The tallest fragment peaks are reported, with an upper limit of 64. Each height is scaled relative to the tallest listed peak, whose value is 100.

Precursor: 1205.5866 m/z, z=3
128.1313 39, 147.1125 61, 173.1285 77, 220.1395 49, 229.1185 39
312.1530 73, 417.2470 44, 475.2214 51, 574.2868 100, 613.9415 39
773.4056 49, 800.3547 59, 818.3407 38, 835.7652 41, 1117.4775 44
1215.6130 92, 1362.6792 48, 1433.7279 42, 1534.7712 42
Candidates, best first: {"TVEEMLDIPVDYVVESNFTAFEDVVNELNGVK": "60%"}
Observed mass: 3613.738 Da
What each peak is:
  147.1125 y1
  417.2470 y4
  773.4056 y7
  1215.6130 y11
  1362.6792 y12
  1433.7279 y13
  1534.7712 y14
  312.1530 b3-H2O
  800.3547 b7-H2O
  173.1285 a2
  229.1185 VE internal
  475.2214 PVDY internal
  574.2868 PVDYV internal

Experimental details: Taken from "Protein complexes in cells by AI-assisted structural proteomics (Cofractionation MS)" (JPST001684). Sample from Bacillus subtilis subsp. subtilis str. 168. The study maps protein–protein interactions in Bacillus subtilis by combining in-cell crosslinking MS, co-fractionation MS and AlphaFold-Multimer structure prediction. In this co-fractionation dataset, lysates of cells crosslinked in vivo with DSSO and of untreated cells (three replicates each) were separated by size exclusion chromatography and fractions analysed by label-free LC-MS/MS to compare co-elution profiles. The digest was prepared with trypsin. The spectra were recorded on Q Exactive.